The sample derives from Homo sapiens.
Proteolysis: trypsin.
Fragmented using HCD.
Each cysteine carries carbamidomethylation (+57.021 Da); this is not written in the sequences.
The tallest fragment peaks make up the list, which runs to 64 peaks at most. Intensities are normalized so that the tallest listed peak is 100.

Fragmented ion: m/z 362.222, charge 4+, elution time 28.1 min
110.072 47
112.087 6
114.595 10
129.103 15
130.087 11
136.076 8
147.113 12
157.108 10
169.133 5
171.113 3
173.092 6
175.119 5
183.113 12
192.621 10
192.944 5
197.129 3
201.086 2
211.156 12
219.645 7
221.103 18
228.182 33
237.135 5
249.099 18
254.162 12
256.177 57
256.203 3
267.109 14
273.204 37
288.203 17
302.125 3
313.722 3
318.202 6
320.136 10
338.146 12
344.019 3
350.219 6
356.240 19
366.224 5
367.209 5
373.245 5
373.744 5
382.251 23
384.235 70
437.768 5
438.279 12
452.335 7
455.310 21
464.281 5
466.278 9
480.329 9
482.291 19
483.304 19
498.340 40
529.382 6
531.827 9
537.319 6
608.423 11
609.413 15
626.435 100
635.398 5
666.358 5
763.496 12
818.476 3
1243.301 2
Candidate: RVQVAEHPRLLK [confident]
Elemental formula: C64H112N22O16; Bond coverage: 7 of 11; Protein match: N-acetylgalactosamine kinase (GALK2, Q01415); Location: 10-21; Order taken from the database: R1-V2, A5-E6, R9-L11
Fragment ions: imm H 110.072 | imm R-NH3 112.087 | y1-H2O 129.103 | y1-NH3 130.087 | y1 147.113 | VA internal 171.113 | AE-CO internal 173.092 | b3^2+ 192.621 | AE internal 201.086 | a2 228.182 | EH-H2O internal 249.099 | PR internal 254.162 | b2 256.177 | EH internal 267.109 | y5^2+ 313.722 | AEH-H2O internal 320.136 | AEH internal 338.146 | a3 356.240 | b3-H2O 366.224 | b3-NH3 367.209 | y6^2+ 382.251 | b3 384.235 | y7-H2O^2+ 437.768 | a4 455.310 | b4-NH3 466.278 | PRLL internal 480.329 | y8^2+ 482.291 | b4 483.304 | y4 529.382 | y9^2+ 531.827 | b5-NH3 537.319 | y5-NH3 609.413 | y5 626.435 | b6-NH3 666.358 | y6 763.496